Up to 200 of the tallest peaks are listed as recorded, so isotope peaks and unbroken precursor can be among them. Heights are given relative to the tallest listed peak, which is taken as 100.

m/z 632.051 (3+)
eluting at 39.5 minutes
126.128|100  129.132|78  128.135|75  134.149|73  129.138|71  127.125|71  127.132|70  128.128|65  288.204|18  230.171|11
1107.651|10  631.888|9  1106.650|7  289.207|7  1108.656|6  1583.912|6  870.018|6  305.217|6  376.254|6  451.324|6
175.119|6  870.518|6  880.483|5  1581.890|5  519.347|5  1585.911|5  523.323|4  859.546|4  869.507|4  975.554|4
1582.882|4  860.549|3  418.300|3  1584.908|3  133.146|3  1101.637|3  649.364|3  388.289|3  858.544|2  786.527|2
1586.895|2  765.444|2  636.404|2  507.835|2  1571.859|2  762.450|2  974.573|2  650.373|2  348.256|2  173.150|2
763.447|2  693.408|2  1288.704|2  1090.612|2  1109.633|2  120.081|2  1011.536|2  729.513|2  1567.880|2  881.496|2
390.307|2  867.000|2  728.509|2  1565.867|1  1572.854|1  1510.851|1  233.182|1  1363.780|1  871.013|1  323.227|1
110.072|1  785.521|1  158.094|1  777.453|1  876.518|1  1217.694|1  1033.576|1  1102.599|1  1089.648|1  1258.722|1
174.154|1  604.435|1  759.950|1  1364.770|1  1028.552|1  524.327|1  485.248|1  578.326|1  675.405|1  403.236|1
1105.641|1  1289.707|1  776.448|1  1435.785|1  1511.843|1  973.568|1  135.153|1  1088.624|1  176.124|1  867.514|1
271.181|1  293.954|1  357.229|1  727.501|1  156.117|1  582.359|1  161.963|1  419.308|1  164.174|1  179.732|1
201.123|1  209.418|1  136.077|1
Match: [TMTpro]-AFLEDMK[TMTpro]K[TMTpro]
Estimated probability: 99%
Mods: a TMTpro tag on the N-terminus, a TMTpro tag on K7 and a TMTpro tag on K8 | Theoretical neutral mass: 1893.1215 Da | Backbone bonds with an ion: 7 of 7 | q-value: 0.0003 | From protein: THUMP domain-containing protein 1 (Thumpd1, Q99J36) | Location: 171-178 | Species: Mus musculus | Order not fixed by the main ion series: none
Annotation: 126.128 -> reporter ion; 129.132 -> reporter ion; 128.135 -> reporter ion; 134.149 -> reporter ion; 129.138 -> reporter ion; 127.125 -> reporter ion; 127.132 -> reporter ion; 128.128 -> reporter ion; 305.217 -> tag ion; 376.254 -> b1; 451.324 -> y1; 880.483 -> b5; 523.323 -> b2; 133.146 -> reporter ion; 765.444 -> b4; 636.404 -> b3; 507.835 -> y3 2+; 348.256 -> a1; 120.081 -> imm(F); 1011.536 -> b6; 1258.722 -> y5; 759.950 -> y7 2+; 524.327 -> b2 iso1; 135.153 -> reporter ion

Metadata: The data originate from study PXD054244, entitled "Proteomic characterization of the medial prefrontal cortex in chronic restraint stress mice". The sample was obtained from Mus musculus. Sample conditions: material: medial prefrontal cortex. Proteins were digested with trypsin. Instrument of acquisition: Orbitrap Fusion Lumos.